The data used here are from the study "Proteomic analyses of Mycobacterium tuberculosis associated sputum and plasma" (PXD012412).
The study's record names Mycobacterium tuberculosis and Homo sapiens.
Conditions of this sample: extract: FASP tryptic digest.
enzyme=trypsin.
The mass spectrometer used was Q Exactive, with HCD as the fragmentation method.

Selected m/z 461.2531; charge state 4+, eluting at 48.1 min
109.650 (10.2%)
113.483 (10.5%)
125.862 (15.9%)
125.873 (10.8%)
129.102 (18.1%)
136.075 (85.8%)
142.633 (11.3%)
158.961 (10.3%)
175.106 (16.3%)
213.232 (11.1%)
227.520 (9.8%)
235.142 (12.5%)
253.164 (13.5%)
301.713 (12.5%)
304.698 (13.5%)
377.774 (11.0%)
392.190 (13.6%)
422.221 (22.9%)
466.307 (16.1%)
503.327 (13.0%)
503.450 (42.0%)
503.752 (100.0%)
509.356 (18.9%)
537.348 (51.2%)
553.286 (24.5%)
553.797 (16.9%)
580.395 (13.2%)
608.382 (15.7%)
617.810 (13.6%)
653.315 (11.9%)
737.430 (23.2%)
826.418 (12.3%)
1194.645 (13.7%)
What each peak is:
imm Y	136.075
b2-NH3+	253.164
b6++	304.698
y7++	422.221
b4+	466.307
y8++	503.752
b5+	537.348
y9++	553.286
b6+	608.382
y10++	617.810
y11++	653.315
b7+	737.430
y7-NH3+	826.418
Assignment: LRPVAAEVYGTERQPR
Match confidence: 90%
Also possible: n/a
Calculated monoisotopic mass: 1840.9908 Da | Error: -4.1 ppm | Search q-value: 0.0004 | Organism: Homo sapiens | Residues whose order the peaks leave open: L1-V4, G10-R16